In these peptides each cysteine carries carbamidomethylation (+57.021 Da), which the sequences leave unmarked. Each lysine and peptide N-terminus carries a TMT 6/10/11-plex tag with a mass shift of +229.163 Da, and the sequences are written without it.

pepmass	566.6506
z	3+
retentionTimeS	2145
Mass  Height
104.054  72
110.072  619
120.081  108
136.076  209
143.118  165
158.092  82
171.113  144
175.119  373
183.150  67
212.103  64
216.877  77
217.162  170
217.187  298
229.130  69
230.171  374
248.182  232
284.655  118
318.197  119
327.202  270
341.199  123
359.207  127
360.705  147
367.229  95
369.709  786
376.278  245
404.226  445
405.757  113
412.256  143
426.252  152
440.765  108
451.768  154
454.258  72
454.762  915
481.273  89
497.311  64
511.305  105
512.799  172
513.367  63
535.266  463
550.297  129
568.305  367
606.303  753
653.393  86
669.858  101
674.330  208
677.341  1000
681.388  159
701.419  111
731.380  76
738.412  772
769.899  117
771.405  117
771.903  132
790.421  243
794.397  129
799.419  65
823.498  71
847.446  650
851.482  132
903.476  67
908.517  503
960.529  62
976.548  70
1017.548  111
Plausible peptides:
  HGGSLGLGLAAMGTAR (0.99)
Modifications: only the fixed ones
Formula: C69[13C]4H125N22[15N]O21S
Monoisotopic mass: 1696.9246 Da
Share of listed intensity explained: 70%
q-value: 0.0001
Source protein: 26S proteasome non-ATPase regulatory subunit 1 (Psmd1, O88761)
Taxon: Rattus norvegicus
Precursor neutral mass: 1696.930 Da
Order not shown by the fragments: G13-A15
Labelled peaks: 104.054 is imm. M, 110.072 is imm. H, 143.118 is internal LG-28, 158.092 is y1-17, 171.113 is internal LG, 175.119 is y1, 229.130 is y2-17, 230.171 is whole tag, 284.655 is b4(2+), 341.199 is b5(2+), 360.705 is b6-18(2+), 367.229 is b1, 369.709 is b6(2+), 404.226 is y4, 426.252 is b7(2+), 454.762 is b8(2+), 481.273 is b3, 511.305 is b9(2+), 535.266 is y5, 550.297 is b4-18, 568.305 is b4, 606.303 is y6, 653.393 is a5, 677.341 is y7, 681.388 is b5, 738.412 is b6, 790.421 is y8, 847.446 is y9, 908.517 is b8, 960.529 is y10, 1017.548 is y11

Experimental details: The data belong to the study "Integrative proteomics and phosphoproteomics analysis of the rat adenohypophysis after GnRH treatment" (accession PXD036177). The sample was taken from Rattus norvegicus. Sample details: material: adenohypophysis; multiplexed conditions: negative control and GnRH (gonadorelin) treated. Enzyme used for proteolysis: trypsin. Spectra were recorded on Q Exactive HF using HCD fragmentation.